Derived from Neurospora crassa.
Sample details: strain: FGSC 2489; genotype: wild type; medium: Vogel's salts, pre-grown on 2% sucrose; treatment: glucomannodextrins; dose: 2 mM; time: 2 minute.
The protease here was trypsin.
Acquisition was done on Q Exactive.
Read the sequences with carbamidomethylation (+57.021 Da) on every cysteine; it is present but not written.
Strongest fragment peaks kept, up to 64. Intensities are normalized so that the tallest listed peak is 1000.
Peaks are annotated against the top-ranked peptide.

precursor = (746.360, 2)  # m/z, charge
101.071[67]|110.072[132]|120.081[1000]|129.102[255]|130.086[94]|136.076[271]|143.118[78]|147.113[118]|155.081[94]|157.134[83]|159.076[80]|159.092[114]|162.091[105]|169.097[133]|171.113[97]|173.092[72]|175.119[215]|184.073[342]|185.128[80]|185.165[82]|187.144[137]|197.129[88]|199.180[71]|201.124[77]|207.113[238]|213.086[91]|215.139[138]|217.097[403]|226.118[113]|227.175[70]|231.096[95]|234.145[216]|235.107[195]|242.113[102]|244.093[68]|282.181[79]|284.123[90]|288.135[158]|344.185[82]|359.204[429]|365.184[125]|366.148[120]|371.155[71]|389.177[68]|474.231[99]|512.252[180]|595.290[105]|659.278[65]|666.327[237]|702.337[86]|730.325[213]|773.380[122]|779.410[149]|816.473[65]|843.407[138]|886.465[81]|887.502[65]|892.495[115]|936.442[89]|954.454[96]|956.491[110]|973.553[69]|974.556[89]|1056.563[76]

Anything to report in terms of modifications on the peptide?
Yes, list oxidation on M9.

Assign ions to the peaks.
147.113: y1 +K; 234.145: y2 +S; 365.184: y3 +M; 512.252: y4 +F; 730.325: y6 +AM(+15.99); 843.407: y7 +I; 956.491: y8 +L; 235.107: b2 +FS; 129.102: y1-H2O; 130.086: y1-NH3; 595.290: y5-CH4SO; 666.327: y6-CH4SO; 779.410: y7-CH4SO; 892.495: y8-CH4SO; 217.097: b2-H2O; 288.135: b3-H2O; 389.177: b4-H2O; 207.113: a2; 366.148: int AM(+15.99)F; 120.081: Imm-F

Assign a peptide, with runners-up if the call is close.
FSATELIAM(+15.99)FMSK (confidence 90%)

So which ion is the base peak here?
m/z 120.081 represents Imm-F, namely the immonium ion of phenylalanine.

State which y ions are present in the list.
y1, y2, y3, y4, y6, y7 and y8.

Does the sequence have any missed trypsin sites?
No.

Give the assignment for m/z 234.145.
At m/z 234.145: y2, corresponding to the last 2 residues (SK), charge 1+.